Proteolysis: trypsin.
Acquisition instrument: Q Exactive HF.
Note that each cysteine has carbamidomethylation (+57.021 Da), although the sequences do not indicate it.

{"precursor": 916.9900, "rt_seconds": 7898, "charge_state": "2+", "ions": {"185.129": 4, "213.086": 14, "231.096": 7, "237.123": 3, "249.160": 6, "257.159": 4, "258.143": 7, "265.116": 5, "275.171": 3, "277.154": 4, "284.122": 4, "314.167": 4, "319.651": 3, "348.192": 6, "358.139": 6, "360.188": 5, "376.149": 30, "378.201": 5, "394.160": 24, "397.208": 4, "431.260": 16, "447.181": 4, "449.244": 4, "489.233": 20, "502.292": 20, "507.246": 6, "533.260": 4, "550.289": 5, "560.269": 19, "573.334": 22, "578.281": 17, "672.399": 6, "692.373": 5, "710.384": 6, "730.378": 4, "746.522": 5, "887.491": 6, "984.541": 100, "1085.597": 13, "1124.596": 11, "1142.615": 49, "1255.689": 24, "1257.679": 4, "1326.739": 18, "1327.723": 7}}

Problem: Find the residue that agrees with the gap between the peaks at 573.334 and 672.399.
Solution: The separation is 99.065, consistent with valine (V) at residue mass 99.068.

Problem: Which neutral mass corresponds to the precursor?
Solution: Result 1831.965 Da; calc: (m/z − 1.00728) × 2.

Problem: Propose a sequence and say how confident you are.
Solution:
1. ETYLALGTPGASVAAGVQK | 99%

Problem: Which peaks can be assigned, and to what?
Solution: y11 984.541, y13 1142.615, b3-H2O 376.149, b3 394.160, y14 1255.689, y6 573.334, y5 502.292, b4-H2O 489.233, b5-H2O 560.269, y15 1326.739, b5 578.281, y4 431.260, b2-H2O 213.086, y12 1085.597, y13-H2O 1124.596, b2 231.096, y2-NH3 258.143, y7 672.399, internal YLA 348.192, internal YL-CO 249.160, b4 507.246, y10 887.491, internal TY 265.116, internal TYL-H2O 360.188, internal TYL 378.201, a5 550.289, internal LA 185.129, internal YL 277.154, y2-H2O 257.159, b7-H2O 730.378, internal TY-CO 237.123, y2 275.171